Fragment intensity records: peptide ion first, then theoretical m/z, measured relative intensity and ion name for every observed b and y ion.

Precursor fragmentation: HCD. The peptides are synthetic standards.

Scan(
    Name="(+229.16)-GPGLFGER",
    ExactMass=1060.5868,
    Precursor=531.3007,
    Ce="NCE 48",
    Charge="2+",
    mzs=np.array([175.12, 287.19, 304.16, 361.18, 384.24, 441.27, 508.25, 554.35, 621.34, 678.36, 701.42, 758.44, 775.41]),
    intensities=np.array([1.00, 0.40, 0.05, 0.12, 0.04, 0.79, 0.12, 0.61, 0.04, 0.07, 0.09, 0.08, 0.08]),
    assignment=["y1", "b1", "y2", "y3", "b2", "b3", "y4", "b4", "y5", "y6", "b5", "b6", "y7"]
)

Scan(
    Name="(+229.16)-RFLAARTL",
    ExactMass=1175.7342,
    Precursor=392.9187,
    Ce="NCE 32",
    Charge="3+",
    mzs=np.array([132.10, 193.64, 233.15, 266.17, 267.17, 323.72, 359.23, 386.27, 389.25, 394.75, 460.29, 472.80, 531.32, 533.34, 644.41, 646.42, 717.46, 788.50, 791.48]),
    intensities=np.array([0.16, 0.41, 0.11, 0.01, 0.08, 0.08, 0.16, 0.06, 0.07, 0.25, 0.48, 0.02, 1.00, 0.06, 0.19, 0.02, 0.02, 0.02, 0.10]),
    assignment=["y1", "b1^2", "y2", "y5^2", "b2^2", "b3^2", "b4^2", "b1", "y3", "b5^2", "y4", "b6^2", "y5", "b2", "y6", "b3", "b4", "b5", "y7"]
)

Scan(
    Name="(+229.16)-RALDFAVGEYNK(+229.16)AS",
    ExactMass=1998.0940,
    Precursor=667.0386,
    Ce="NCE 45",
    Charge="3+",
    mzs=np.array([193.64, 229.16, 285.70, 343.21, 386.27, 416.75, 452.27, 457.31, 501.80, 530.31, 534.34, 570.39, 594.83, 648.39, 685.42, 811.45, 832.49, 903.52, 940.49, 997.52, 1002.59, 1059.61, 1188.66]),
    intensities=np.array([0.05, 0.03, 0.02, 1.00, 0.06, 0.20, 0.19, 0.02, 0.04, 0.06, 0.09, 0.04, 0.04, 0.10, 0.28, 0.04, 0.10, 0.09, 0.01, 0.04, 0.01, 0.02, 0.01]),
    assignment=["b1^2", "b2^2", "b3^2", "b4^2", "b1", "b5^2", "b6^2", "b2", "b7^2", "b8^2", "y3", "b3", "b9^2", "y4", "b4", "y5", "b5", "b6", "y6", "y7", "b7", "b8", "b9"]
)

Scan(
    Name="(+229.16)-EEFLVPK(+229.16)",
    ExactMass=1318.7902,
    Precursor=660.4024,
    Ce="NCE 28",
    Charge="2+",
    mzs=np.array([359.21, 376.28, 473.33, 488.26, 572.40, 635.32, 685.48, 748.41, 832.55, 847.48, 961.59]),
    intensities=np.array([0.16, 0.05, 1.00, 0.18, 0.15, 0.12, 0.07, 0.18, 0.06, 0.34, 0.04]),
    assignment=["b1", "y1", "y2", "b2", "y3", "b3", "y4", "b4", "y5", "b5", "y6"]
)

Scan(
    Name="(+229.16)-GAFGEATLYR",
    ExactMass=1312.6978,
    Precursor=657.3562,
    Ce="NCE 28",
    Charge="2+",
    mzs=np.array([175.12, 287.19, 358.23, 505.30, 562.32, 623.35, 691.36, 762.40, 809.42, 863.45, 956.48, 976.53, 1027.52, 1139.59]),
    intensities=np.array([1.00, 0.21, 0.35, 0.27, 0.07, 0.84, 0.79, 0.28, 0.23, 0.51, 0.22, 0.66, 0.16, 0.38]),
    assignment=["y1", "b1", "b2", "b3", "b4", "y5", "b5", "b6", "y7", "b7", "y8", "b8", "y9", "b9"]
)

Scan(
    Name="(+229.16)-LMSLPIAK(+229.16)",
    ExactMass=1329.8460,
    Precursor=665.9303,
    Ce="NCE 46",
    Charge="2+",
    mzs=np.array([343.25, 376.28, 429.29, 447.31, 474.29, 560.40, 561.33, 657.45, 674.41, 770.53, 771.46, 857.57, 884.55, 988.61]),
    intensities=np.array([0.93, 0.46, 0.01, 0.61, 0.77, 0.10, 1.00, 0.63, 0.28, 0.04, 0.03, 0.04, 0.03, 0.02]),
    assignment=["b1", "y1", "y6^2", "y2", "b2", "y3", "b3", "y4", "b4", "y5", "b5", "y6", "b6", "y7"]
)

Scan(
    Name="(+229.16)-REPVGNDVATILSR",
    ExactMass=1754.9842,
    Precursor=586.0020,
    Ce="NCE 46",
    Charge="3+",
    mzs=np.array([175.12, 193.64, 244.66, 258.16, 262.15, 306.69, 356.22, 375.24, 384.73, 386.27, 441.75, 488.32, 499.27, 515.31, 548.80, 584.32, 589.37, 612.37, 621.35, 634.84, 660.40, 711.44, 759.47, 768.46, 874.50, 882.50, 988.54, 997.53, 1045.56, 1096.59, 1167.63, 1241.68]),
    intensities=np.array([0.30, 0.11, 0.05, 0.06, 0.08, 0.08, 0.03, 0.11, 0.04, 0.07, 0.12, 0.11, 1.00, 0.04, 0.13, 0.14, 0.16, 0.02, 0.01, 0.03, 0.27, 0.01, 0.12, 0.04, 0.03, 0.03, 0.01, 0.10, 0.04, 0.01, 0.01, 0.03]),
    assignment=["y1", "b1^2", "y4^2", "b2^2", "y2", "b3^2", "b4^2", "y3", "b5^2", "b1", "b6^2", "y4", "b7^2", "b2", "b8^2", "b9^2", "y5", "b3", "y12^2", "b10^2", "y6", "b4", "y7", "b5", "y8", "b6", "y9", "b7", "y10", "b8", "b9", "y12"]
)

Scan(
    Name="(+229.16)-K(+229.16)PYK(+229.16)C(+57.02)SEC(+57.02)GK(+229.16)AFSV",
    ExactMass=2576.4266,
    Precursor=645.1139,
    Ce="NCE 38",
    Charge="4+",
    mzs=np.array([118.09, 205.12, 294.22, 402.27, 424.28, 455.62, 484.63, 527.64, 580.98, 587.43, 599.99, 602.90, 719.08, 726.44, 742.76, 790.96, 791.78, 837.50, 899.48, 947.48, 996.01, 997.53, 1126.58, 1213.61]),
    intensities=np.array([0.14, 0.35, 1.00, 0.07, 0.06, 0.07, 0.10, 0.23, 0.10, 0.36, 0.05, 0.07, 0.15, 0.05, 0.13, 0.07, 0.06, 0.12, 0.07, 0.06, 0.34, 0.21, 0.05, 0.04]),
    assignment=["y1", "y2", "b1^2", "b4^3", "b3^2", "b5^3", "b6^3", "b7^3", "b8^3", "b1", "b9^3", "b4^2", "b10^3", "b6^2", "b11^3", "b7^2", "b12^3", "y6", "b9^2", "y12^2", "y13^2", "y7", "y8", "y9"]
)

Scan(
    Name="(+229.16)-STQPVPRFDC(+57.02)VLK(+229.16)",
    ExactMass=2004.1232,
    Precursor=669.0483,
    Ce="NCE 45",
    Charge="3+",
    mzs=np.array([317.20, 376.28, 418.25, 489.36, 498.30, 546.31, 588.43, 629.34, 632.36, 643.36, 709.36, 742.43, 748.46, 758.89, 839.48, 844.97, 863.49, 1010.55, 1257.68, 1263.71, 1459.83]),
    intensities=np.array([0.24, 0.40, 0.32, 0.29, 0.04, 1.00, 0.08, 0.17, 0.04, 0.09, 0.04, 0.25, 0.15, 0.02, 0.01, 0.01, 0.06, 0.07, 0.02, 0.02, 0.02]),
    assignment=["b1", "y1", "b2", "y2", "b7^2", "b3", "y3", "b9^2", "y8^2", "b4", "b10^2", "b5", "y4", "b11^2", "b6", "y12^2", "y5", "y6", "b9", "y8", "y10"]
)

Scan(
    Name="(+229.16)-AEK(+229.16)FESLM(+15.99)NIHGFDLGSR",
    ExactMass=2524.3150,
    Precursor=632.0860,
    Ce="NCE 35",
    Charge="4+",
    mzs=np.array([175.12, 262.15, 301.21, 319.17, 394.26, 430.25, 432.26, 444.72, 467.79, 501.26, 532.31, 547.28, 575.83, 592.32, 611.33, 632.37, 694.35, 698.70, 699.36, 705.89, 751.37, 755.40, 762.91, 819.45, 888.43, 1001.52, 1115.56]),
    intensities=np.array([0.09, 0.02, 0.02, 0.04, 0.04, 0.03, 0.47, 0.32, 0.05, 0.03, 0.21, 0.09, 0.43, 0.03, 0.04, 0.90, 0.17, 0.04, 0.03, 0.26, 1.00, 0.02, 0.39, 0.08, 0.56, 0.04, 0.04]),
    assignment=["y1", "y2", "b1", "y3", "b3^2", "b2", "y4", "y8^2", "b4^2", "y9^2", "b5^2", "y5", "b6^2", "b11^3", "b12^3", "b7^2", "y6", "b14^3", "y16^3", "b8^2", "y7", "b16^3", "b9^2", "b10^2", "y8", "y9", "y10"]
)

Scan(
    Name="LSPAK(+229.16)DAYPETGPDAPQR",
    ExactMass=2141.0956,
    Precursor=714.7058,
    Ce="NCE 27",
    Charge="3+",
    mzs=np.array([175.12, 201.12, 342.18, 363.74, 369.21, 370.69, 400.23, 421.21, 456.77, 471.27, 534.26, 538.30, 586.29, 586.83, 615.79, 651.35, 683.35, 701.87, 726.47, 730.39, 740.37, 841.42, 887.45, 912.54, 922.97, 970.46, 971.50, 1015.01, 1067.51, 1075.60, 1230.57, 1416.64]),
    intensities=np.array([0.02, 0.06, 0.04, 0.01, 0.01, 0.01, 0.11, 0.03, 0.13, 0.20, 1.00, 0.37, 0.02, 0.03, 0.16, 0.05, 0.18, 0.03, 0.02, 0.03, 0.21, 0.20, 0.02, 0.11, 0.03, 0.07, 0.17, 0.01, 0.83, 0.35, 0.07, 0.01]),
    assignment=["y1", "b2", "y6^2", "b5^2", "b4", "y7^2", "y3", "y8^2", "b7^2", "y4", "y10^2", "b8^2", "y5", "b9^2", "y11^2", "b10^2", "y6", "b11^2", "b5", "b12^2", "y7", "y8", "y14^2", "b7", "y15^2", "y9", "y16^2", "y17^2", "y10", "b8", "y11", "y13"]
)

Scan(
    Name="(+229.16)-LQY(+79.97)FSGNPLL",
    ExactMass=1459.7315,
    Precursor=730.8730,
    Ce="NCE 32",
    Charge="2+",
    mzs=np.array([245.19, 342.24, 343.25, 471.31, 714.34, 861.41, 948.44, 1005.46, 1119.51]),
    intensities=np.array([0.06, 0.25, 0.08, 0.07, 0.15, 0.19, 0.08, 0.08, 1.00]),
    assignment=["y2", "y3", "b1", "b2", "b3", "b4", "b5", "b6", "b7"]
)

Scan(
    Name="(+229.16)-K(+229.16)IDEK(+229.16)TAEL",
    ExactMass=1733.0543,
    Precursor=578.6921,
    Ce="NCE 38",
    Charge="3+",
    mzs=np.array([132.10, 261.14, 294.22, 350.76, 408.27, 433.23, 472.79, 587.43, 651.42, 701.95, 737.47, 790.49, 801.99, 815.54, 919.53, 944.58, 1034.56, 1147.64]),
    intensities=np.array([0.04, 0.01, 0.20, 0.09, 1.00, 0.01, 0.14, 0.04, 0.07, 0.05, 0.04, 0.80, 0.04, 0.08, 0.21, 0.03, 0.07, 0.05]),
    assignment=["y1", "y2", "b1^2", "b2^2", "b3^2", "y4", "b4^2", "b1", "b5^2", "b6^2", "b7^2", "y5", "b8^2", "b3", "y6", "b4", "y7", "y8"]
)

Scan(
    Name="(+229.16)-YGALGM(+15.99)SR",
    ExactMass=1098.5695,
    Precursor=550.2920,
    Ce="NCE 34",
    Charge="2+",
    mzs=np.array([175.12, 393.23, 521.29, 634.38, 691.40]),
    intensities=np.array([1.00, 0.50, 1.00, 0.50, 1.00]),
    assignment=["y1", "b1", "b3", "b4", "b5"]
)